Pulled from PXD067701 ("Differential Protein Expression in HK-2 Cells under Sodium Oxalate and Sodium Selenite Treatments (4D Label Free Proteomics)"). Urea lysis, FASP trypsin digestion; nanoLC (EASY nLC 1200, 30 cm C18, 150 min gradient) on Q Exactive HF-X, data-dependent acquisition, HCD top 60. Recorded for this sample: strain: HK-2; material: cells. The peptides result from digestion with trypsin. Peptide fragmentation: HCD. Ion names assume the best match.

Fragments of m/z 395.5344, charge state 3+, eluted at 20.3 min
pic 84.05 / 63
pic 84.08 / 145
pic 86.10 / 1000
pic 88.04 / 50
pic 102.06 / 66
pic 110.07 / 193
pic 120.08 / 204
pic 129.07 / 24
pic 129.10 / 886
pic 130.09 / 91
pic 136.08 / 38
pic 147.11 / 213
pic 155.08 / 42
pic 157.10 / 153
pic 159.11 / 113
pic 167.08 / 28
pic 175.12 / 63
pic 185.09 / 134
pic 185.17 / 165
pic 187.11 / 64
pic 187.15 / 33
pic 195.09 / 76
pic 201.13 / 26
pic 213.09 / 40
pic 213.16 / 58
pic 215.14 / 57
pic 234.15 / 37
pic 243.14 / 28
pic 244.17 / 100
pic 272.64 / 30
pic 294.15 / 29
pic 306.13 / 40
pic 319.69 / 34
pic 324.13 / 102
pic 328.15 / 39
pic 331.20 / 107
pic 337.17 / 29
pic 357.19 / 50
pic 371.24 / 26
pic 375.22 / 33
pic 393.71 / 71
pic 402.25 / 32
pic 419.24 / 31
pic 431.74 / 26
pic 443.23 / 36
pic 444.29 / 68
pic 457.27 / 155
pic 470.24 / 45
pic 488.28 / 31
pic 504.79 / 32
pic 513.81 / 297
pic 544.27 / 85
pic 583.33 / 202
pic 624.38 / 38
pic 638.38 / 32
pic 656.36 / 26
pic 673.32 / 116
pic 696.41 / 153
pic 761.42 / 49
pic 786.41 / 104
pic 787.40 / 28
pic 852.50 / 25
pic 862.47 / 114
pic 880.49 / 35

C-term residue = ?
Residue: arginine (R).

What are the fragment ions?
175.12 y(1) +R, 443.23 y(3) +HM, 544.27 y(4) +T, 272.64 y(4)^2, 673.32 y(5) +E, 337.17 y(5)^2, 786.41 y(6) +I, 393.71 y(6)^2, 357.19 y(9)^3 +PSV, 213.09 b(2) +DP, 328.15 y(5)-H2O^2, 88.04 a(1), 185.09 a(2), 84.05 E-H2O immonium, 86.10 L/I immonium, 102.06 E immonium, 110.07 H immonium

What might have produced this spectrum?
DPSVIETHMR 0.99
Another precursor seems to contribute: GVITRPDLPSK, 3+, precursor 394.90. Ions: 147.11 y(1), 157.10 b(2), 234.15 y(2), 331.20 y(3), 371.24 b(4), 444.29 y(4), 656.36 y(6)